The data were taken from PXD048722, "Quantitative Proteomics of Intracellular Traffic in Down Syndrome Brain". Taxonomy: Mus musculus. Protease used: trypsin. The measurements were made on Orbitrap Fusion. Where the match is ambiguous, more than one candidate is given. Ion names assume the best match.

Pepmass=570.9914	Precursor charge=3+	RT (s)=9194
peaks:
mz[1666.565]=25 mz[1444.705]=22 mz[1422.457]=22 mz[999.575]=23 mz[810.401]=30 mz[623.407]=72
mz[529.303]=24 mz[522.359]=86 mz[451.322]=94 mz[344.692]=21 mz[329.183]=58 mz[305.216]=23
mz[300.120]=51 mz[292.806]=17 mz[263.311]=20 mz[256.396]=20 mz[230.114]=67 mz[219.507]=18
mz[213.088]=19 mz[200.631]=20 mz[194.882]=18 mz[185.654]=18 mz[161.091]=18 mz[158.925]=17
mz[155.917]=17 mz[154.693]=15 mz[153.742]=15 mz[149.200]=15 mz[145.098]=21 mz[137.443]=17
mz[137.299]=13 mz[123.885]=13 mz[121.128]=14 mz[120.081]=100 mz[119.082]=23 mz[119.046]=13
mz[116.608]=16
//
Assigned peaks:
120.081,imm F
213.088,b2-NH3
230.114,b2
300.120,SPD internal
305.216,intact tag
329.183,b3
451.322,y1
522.359,y2
529.303,b5
623.407,y3
810.401,b8-H2O
Peptide: TQVLSPDSLFTAK[TMTpro]
Probability: 0.99
Mods: a TMTpro tag on K13; Formula: C71[13C]7H128N16[15N]2O24; Calculated mass: 1709.9524 Da; Intensity explained: 57%; Cleavages seen: 6 of 12; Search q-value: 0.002